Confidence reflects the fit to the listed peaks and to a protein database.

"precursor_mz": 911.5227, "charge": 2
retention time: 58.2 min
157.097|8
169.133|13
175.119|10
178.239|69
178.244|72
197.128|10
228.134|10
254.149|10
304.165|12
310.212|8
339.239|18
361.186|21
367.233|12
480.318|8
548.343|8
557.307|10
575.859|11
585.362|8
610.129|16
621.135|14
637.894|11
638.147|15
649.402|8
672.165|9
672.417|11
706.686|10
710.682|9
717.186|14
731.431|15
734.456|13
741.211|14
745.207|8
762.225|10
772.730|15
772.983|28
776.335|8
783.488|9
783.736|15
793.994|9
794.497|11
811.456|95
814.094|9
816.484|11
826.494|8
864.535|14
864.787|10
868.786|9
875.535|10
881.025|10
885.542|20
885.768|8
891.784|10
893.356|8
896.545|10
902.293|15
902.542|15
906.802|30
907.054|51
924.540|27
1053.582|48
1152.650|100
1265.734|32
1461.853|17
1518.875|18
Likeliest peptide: [Carbamyl]-FLGPVIVEIPHFAALR
Confidence: 85%
Not ruled out: none of these - 15%
Mods: carbamylation on the N-terminus; Molecular formula: C88H136N22O20; Precursor mass error: +0.4 ppm; Bonds covered: 9 of 15; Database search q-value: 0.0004; Protein's organism: Homo sapiens
Fragment ions: y1 175.12, internal GPV 254.15, b2 304.17, internal PVI 310.21, b3 361.19, internal LGPV 367.23, b5 557.31, y13(2+) 731.43, y7 811.46, y15(2+) 816.48, y8 924.54, y9 1053.58, y10 1152.65, y11 1265.73, y13 1461.85, y14 1518.88

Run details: The sample derives from Homo sapiens. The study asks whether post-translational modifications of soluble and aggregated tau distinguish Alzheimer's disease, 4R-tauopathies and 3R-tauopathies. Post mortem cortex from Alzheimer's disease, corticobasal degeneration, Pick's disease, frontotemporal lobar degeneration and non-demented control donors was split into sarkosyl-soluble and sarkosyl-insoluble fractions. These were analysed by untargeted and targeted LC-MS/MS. Conditions of this sample: material: post mortem brain cortex. The digestion used trypsin. The instrument in this experiment was Orbitrap Fusion Lumos; ions were fragmented by HCD.